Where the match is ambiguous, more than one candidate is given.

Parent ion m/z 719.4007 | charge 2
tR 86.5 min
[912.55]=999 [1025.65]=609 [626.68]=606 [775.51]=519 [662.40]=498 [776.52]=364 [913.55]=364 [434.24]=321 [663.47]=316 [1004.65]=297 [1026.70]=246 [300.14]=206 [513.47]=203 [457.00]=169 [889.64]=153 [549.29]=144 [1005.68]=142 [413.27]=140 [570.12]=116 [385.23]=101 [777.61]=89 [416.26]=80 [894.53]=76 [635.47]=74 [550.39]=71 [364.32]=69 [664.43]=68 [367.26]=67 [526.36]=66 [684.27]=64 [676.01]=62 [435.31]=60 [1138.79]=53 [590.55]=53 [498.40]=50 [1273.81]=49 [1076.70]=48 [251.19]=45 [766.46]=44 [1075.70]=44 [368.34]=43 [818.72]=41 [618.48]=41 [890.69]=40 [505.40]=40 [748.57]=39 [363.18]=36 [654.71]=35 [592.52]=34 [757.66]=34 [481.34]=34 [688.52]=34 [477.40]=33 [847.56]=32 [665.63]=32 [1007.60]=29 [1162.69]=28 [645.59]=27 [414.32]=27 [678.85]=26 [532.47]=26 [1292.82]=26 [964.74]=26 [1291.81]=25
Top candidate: ADLILHIIDASEK (prob. 0.99)
Calculated mass: 1436.7875 Da; Error: -0.5 ppm; Matched intensity: 77%; Backbone bonds with an ion: 11 of 12; Protein match: tRNA modification GTPase MnmE (mnmE, Q601N0); Protein positions: 296-308; Order not fixed by the main ion series: A1-D2
Peak labels: y(8) 912.55, y(9) 1025.65, y(11)^2 626.68, y(7) 775.51, y(6) 662.40, y(8) isotope 913.55, y(4) 434.24, b(9) 1004.65, y(9) isotope 1026.70, b(3) 300.14, y(9)^2 513.47, y(8)^2 457.00, b(8) 889.64, y(5) 549.29, b(9) isotope 1005.68, b(4) 413.27, y(10)^2 570.12, a(4) 385.23, y(4)-18 416.26, y(8)-18 894.53, a(6) 635.47, b(5) 526.36, y(4) isotope 435.31, y(10) 1138.79, a(5) 498.40, b(12)-18 1273.81, b(10) 1075.70, b(8) isotope 890.69, a(7) 748.57, y(3) 363.18, y(9)-18 1007.60, b(11) 1162.69, b(4) isotope 414.32, b(12) 1291.81

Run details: The study covers Mesomycoplasma hyopneumoniae 232 and Mycoplasma feriruminatoris. Sample conditions: strain: 232; material: cells; medium: Hayflick medium without glucose with 0.5% sodium pyruvate; time: 48 h growth. Cleaved with trypsin. The spectra come from LTQ Orbitrap Velos, and fragmentation was by CID. Fragment m/z values are accurate only to about 0.5.